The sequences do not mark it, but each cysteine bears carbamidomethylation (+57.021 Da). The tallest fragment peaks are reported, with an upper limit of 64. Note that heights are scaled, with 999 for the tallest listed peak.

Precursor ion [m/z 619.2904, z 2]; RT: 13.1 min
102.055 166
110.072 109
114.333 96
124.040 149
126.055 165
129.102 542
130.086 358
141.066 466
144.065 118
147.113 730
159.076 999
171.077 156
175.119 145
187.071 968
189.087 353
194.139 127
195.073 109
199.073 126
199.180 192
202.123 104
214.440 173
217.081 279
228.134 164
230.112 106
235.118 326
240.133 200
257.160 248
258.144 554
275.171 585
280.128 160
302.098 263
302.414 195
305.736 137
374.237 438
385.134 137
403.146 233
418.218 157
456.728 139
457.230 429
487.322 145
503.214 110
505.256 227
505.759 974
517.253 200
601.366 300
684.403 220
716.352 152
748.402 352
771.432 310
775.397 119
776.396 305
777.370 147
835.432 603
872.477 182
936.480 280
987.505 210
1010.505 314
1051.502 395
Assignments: 159.08 is a2, 187.07 is b2, 147.11 is y1, 835.43 is y7, 275.17 is y2, 258.14 is y2-NH3, 129.10 is y1-H2O, 374.24 is y3, 1051.50 is y9, 130.09 is y1-NH3, 189.09 is TS internal, 748.40 is y6, 771.43 is y7-CH4SO, 601.37 is y5, 936.48 is y8, 217.08 is DT internal, 302.10 is b3, 257.16 is y2-H2O, 403.15 is b4, 684.40 is y6-CH4SO, 987.51 is y9-CH4SO, 517.25 is y9-H2O++, 872.48 is y8-CH4SO, 102.06 is imm(E), 228.13 is NL internal, 418.22 is y7++, 171.08 is TS-H2O internal, 487.32 is y4, 385.13 is b4-H2O, 199.07 is DT-H2O internal
Interpretation: GEDTSM[Oxidation]NLVQK
How sure: 0.99
Modified residues: oxidation on M6
Formula: C49H84N14O21S
Explained intensity: 64%
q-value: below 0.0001
Protein: Stromelysin-1 (MMP3, P08254)
Residues: 26-36
Protein's organism: Homo sapiens
Neutral mass: 1236.566 Da
Order not fixed by the main ion series: G1-E2

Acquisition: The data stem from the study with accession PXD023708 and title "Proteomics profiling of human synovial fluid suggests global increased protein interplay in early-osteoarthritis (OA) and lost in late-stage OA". The sample under study is from Homo sapiens. enzyme=trypsin. Measured on Q Exactive HF-X (HCD).